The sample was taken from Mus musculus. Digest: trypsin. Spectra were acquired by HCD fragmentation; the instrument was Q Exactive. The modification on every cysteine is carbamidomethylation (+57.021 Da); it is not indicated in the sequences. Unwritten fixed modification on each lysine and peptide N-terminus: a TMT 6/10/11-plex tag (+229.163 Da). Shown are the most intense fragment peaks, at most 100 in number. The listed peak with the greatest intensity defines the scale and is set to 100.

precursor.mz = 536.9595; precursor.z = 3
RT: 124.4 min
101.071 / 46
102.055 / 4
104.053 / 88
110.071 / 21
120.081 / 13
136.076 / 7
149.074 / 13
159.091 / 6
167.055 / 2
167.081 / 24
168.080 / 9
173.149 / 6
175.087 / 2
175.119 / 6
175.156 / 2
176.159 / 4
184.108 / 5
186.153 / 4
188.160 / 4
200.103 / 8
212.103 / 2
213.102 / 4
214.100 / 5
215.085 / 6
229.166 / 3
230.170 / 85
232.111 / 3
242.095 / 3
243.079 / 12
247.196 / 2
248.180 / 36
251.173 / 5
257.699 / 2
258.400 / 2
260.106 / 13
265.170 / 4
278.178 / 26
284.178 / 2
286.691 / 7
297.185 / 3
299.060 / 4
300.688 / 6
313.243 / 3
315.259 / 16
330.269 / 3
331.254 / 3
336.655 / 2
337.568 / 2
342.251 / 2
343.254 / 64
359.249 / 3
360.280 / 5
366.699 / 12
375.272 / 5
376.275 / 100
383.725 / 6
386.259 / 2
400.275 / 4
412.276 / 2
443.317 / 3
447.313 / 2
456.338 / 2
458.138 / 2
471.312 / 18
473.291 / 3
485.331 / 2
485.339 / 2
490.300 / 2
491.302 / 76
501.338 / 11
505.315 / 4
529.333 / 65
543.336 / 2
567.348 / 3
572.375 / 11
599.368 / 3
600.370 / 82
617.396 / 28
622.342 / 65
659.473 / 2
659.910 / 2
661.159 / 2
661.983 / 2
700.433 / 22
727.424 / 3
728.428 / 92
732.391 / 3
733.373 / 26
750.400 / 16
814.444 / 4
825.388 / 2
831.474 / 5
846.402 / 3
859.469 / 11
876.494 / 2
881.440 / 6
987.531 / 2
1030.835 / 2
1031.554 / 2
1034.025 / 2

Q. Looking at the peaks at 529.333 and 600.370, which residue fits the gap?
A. The step is 71.037; alanine (A) has residue mass 71.037 and matches it.

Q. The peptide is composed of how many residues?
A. It contains 9 residues.

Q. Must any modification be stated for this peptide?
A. None to report.

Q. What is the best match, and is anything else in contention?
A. LWAQMQMDK [high]

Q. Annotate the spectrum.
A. 101.07 [imm Q], 104.05 [imm M], 159.09 [imm W], 200.10 [AQ internal], 230.17 [whole tag], 232.11 [QM-CO internal], 260.11 [QM internal], 315.26 [a1], 343.25 [b1], 359.25 [y1-NH3], 366.70 [y4-H2O++], 376.28 [y1], 473.29 [y2-H2O], 491.30 [y2], 501.34 [a2], 529.33 [b2], 572.38 [a3], 600.37 [b3], 622.34 [y3], 700.43 [a4], 728.43 [b4], 732.39 [y4-H2O], 733.37 [y4-NH3], 750.40 [y4], 831.47 [a5], 859.47 [b5], 881.44 [y5], 987.53 [b6]

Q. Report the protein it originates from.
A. Ran-binding protein 3 (Ranbp3, Q9CT10), residues 383 to 391.

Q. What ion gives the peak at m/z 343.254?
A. The peak at m/z 343.254 belongs to b1, i.e. the first residue (L), charge 1+.

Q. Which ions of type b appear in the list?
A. b1, b2, b3, b4, b5 and b6.